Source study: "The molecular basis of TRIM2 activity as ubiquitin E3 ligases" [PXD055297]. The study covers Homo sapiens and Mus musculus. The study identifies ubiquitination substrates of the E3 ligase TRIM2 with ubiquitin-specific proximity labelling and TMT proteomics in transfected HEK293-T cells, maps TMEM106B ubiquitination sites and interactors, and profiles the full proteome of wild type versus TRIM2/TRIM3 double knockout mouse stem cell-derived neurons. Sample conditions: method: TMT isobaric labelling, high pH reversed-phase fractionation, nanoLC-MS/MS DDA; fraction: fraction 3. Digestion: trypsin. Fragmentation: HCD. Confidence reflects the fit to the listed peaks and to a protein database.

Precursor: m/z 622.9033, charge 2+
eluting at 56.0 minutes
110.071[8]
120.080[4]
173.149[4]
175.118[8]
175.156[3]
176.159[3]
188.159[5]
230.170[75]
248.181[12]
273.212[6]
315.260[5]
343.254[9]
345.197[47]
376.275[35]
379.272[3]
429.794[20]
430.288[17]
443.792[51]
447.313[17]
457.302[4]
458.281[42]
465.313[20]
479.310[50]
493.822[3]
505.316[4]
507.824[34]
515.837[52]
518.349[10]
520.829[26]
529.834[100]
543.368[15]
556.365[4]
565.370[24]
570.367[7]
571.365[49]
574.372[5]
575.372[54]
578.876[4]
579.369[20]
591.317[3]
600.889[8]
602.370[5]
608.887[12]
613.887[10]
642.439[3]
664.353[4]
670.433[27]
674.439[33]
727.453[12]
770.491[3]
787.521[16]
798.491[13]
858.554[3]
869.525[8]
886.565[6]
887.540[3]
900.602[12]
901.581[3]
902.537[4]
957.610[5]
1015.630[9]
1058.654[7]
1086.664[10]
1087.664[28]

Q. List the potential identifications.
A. (tmt)-DLLVGAAK(tmt), confident, 99%

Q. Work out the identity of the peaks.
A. {"tag ion": 230.170, "b1": 345.197, "y1": 376.275, "a2": 430.288, "y2": 447.313, "b2": 458.281, "y3": 518.349, "a3": 543.368, "b3": 571.365, "y4": 575.372, "a4": 642.439, "b4": 670.433, "y5": 674.439, "b5": 727.453, "y6-NH3": 770.491, "y6": 787.521, "b6": 798.491, "b7": 869.525, "y7": 900.602}

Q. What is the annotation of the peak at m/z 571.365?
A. m/z 571.365: b3, the first 3 residues (DLL), charge 1+.

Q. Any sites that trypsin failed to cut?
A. No missed sites.